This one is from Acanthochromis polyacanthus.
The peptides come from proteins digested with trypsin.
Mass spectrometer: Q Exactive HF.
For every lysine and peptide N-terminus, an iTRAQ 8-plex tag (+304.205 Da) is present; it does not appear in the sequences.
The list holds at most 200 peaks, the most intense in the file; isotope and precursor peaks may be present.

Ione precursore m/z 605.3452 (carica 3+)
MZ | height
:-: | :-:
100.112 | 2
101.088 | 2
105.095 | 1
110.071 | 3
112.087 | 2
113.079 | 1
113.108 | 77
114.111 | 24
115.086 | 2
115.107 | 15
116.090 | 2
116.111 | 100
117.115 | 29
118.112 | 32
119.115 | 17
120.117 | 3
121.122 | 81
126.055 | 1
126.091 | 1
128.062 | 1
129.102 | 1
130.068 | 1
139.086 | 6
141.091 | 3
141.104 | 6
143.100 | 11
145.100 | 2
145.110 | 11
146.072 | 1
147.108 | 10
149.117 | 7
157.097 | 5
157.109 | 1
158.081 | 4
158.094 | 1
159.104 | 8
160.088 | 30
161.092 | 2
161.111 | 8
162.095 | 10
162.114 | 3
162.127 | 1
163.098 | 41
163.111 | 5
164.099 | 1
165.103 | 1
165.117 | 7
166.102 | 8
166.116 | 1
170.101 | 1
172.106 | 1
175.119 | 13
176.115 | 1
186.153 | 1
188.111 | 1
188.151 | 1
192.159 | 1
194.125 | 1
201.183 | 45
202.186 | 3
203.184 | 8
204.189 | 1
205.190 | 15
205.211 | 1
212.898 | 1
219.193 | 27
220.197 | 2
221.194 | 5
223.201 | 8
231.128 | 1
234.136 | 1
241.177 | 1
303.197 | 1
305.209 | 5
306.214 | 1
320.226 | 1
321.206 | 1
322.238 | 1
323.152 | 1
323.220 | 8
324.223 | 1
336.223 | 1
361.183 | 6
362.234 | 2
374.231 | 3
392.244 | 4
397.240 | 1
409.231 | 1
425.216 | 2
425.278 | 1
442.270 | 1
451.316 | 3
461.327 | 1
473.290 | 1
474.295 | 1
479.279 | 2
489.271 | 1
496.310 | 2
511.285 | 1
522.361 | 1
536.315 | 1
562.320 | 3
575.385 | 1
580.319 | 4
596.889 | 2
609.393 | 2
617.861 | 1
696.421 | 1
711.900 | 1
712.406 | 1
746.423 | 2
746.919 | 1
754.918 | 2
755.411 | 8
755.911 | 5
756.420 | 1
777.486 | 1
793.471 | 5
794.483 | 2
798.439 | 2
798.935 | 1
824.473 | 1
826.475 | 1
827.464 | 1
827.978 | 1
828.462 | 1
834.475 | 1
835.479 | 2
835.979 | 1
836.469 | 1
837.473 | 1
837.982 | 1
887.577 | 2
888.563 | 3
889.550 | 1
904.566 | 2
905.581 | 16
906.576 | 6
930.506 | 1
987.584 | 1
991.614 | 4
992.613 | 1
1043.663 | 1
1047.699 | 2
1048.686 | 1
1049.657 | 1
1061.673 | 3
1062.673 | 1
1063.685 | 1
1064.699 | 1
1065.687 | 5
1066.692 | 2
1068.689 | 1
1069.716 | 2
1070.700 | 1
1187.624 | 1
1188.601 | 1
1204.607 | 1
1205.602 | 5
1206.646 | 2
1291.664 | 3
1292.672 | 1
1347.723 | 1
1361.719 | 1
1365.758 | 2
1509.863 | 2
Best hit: SSTPTSRPSSAK
P(correct): 0.90
Could also be: -
Molecular formula: C62[13C]14H132N22[15N]2O26
Calculated monoisotopic mass: 1813.0155 Da
Share of listed intensity explained: 46%
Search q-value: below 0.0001
From protein: Microtubule-associated protein, RP/EB family, member 2 (A0A3Q1G1N0)
Residues: 216-227
Taxon: Acanthochromis polyacanthus
Order not shown by the fragments: P4-R7
Interpreted peaks: immonium R-NH3 (112.087); tag reporter (113.108); tag reporter (114.111); tag reporter (115.107); tag reporter (116.111); tag reporter (117.115); tag reporter (118.112); tag reporter (119.115); tag reporter (120.117); tag reporter (121.122); b1 (392.244); y5²⁺ (397.240); y1 (451.316); b2 (479.279); b7²⁺ (511.285); y2 (522.361); b3-H2O (562.320); b3 (580.319); y3 (609.393); y9²⁺ (617.861); y4 (696.421); y11²⁺ (711.900); y11²⁺ 13C (712.406); y5 (793.471); b9-H2O (1187.624); b9-NH3 (1188.601)